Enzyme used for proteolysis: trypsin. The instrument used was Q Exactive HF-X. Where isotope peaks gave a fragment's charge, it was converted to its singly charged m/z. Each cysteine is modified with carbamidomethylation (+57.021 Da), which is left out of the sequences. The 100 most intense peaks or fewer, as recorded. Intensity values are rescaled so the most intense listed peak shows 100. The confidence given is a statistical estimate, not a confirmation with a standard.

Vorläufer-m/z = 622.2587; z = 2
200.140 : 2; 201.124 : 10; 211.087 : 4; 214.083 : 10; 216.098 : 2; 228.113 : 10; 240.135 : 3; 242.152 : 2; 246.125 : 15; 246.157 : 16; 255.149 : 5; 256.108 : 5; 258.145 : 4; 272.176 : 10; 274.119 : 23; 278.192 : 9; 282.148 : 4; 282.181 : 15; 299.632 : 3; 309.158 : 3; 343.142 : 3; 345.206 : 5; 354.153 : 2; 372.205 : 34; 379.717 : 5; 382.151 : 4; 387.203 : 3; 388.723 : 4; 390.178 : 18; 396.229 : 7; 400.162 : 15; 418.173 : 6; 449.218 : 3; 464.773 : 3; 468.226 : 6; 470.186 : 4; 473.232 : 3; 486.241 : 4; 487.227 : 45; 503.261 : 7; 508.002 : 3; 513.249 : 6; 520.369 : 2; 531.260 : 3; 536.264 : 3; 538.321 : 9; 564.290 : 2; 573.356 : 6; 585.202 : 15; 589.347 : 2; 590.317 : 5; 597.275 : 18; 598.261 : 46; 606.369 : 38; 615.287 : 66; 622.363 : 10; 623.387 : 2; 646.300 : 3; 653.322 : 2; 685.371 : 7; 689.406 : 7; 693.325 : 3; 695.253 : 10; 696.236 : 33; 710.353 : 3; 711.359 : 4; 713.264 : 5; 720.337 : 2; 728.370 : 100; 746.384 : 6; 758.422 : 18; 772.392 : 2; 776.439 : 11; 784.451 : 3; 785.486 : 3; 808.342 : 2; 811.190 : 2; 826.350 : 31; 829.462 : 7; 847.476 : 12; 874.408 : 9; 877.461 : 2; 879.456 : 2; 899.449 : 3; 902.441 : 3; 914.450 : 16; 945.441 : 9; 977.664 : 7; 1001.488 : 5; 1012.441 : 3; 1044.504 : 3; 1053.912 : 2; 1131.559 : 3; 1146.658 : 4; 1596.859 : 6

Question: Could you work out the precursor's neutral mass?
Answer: Using (m/z − 1.00728) × 2, the mass is 1242.503 Da.

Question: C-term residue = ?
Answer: R, that is, arginine.

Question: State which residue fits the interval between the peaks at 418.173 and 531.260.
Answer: Observed difference: 113.087. Matching residue: leucine or isoleucine (L/I). Residue mass: 113.084.

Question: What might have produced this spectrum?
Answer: GSSWLQDGS[+79.9663]AR, probability 0.99

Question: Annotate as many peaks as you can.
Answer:
m/z 214.083: b3-H2O
m/z 242.152: LQ internal
m/z 246.125: SW-CO internal
m/z 246.157: y2
m/z 256.108: SW-H2O internal
m/z 274.119: SW internal
m/z 372.205: y4-H3PO4
m/z 387.203: SWL internal
m/z 390.178: a4
m/z 400.162: b4-H2O
m/z 418.173: b4
m/z 487.227: y5-H3PO4
m/z 503.261: a5
m/z 513.249: b5-H2O
m/z 531.260: b5
m/z 585.202: y5
m/z 615.287: y6-H3PO4
m/z 695.253: y6-H2O
m/z 696.236: y6-NH3
m/z 713.264: y6
m/z 728.370: y7-H3PO4
m/z 808.342: y7-H2O
m/z 826.350: y7
m/z 914.450: y8-H3PO4
m/z 1001.488: y9-H3PO4
m/z 1012.441: y8

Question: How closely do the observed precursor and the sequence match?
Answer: Calculated m/z 622.2588 implies an error of -0.1 ppm.